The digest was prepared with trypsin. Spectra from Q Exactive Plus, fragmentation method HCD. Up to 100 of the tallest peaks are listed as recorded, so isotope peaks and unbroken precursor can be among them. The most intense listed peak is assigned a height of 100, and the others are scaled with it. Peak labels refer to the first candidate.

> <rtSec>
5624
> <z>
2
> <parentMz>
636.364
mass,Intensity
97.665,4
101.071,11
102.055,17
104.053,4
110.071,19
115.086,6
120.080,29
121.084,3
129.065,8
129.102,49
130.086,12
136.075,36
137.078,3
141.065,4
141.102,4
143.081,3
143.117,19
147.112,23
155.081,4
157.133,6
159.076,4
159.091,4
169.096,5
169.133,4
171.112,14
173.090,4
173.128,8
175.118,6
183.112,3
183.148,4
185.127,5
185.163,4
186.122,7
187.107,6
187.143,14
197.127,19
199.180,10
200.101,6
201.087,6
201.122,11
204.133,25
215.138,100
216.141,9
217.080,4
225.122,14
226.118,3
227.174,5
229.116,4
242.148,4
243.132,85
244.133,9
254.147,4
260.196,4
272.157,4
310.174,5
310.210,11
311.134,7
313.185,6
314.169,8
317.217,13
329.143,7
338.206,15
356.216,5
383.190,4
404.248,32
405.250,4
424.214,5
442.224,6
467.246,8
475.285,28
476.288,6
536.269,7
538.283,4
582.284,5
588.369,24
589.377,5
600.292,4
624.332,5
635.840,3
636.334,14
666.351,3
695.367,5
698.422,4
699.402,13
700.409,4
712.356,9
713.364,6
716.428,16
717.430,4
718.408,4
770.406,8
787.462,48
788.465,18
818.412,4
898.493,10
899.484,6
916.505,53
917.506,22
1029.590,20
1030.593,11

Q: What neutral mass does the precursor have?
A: Using (m/z − 1.00728) × 2, the mass is 1270.713 Da.

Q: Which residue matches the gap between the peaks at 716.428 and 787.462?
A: Observed difference: 71.034. Matching residue: alanine (A). Residue mass: 71.037.

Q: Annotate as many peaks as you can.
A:
147.112 y1 +K
204.133 y2 +G
317.217 y3 +L
404.248 y4 +S
475.285 y5 +A
588.369 y6 +L
716.428 y7 +Q
787.462 y8 +A
916.505 y9 +E
1029.590 y10 +I
243.132 b2 +EL
356.216 b3 +I
129.102 y1-H2O
130.086 y1-NH3
186.122 y2-H2O
187.107 y2-NH3
698.422 y7-H2O
699.402 y7-NH3
898.493 y9-H2O
899.484 y9-NH3
225.122 b2-H2O
338.206 b3-H2O
467.246 b4-H2O
538.283 b5-H2O
102.055 a1
215.138 a2
141.065 int. AS-H2O
143.117 int. LG-CO
157.133 int. LA-CO
159.076 int. AS
171.112 int. LG
173.090 int. EA-CO
173.128 int. SL-CO
183.112 int. SL-H2O
185.127 int. LA
199.180 int. LI-CO
200.101 int. AQ
201.087 int. EA
201.122 int. SL
227.174 int. LI
242.148 int. QL
254.147 int. LAS-H2O
272.157 int. LAS
311.134 int. EAQ-H2O
313.185 int. AQL
314.169 int. IEA
329.143 int. EAQ
442.224 int. IEAQ
101.071 imm. Q
216.141 a2+i
405.250 y4+i
476.288 y5+i
589.377 y6+i
700.409 y7-NH3+i
717.430 y7+i
788.465 y8+i
917.506 y9+i
1030.593 y10+i

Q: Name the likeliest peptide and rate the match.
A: ELIEAQLASLGK [confident, 99%]

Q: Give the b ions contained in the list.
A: b2 and b3.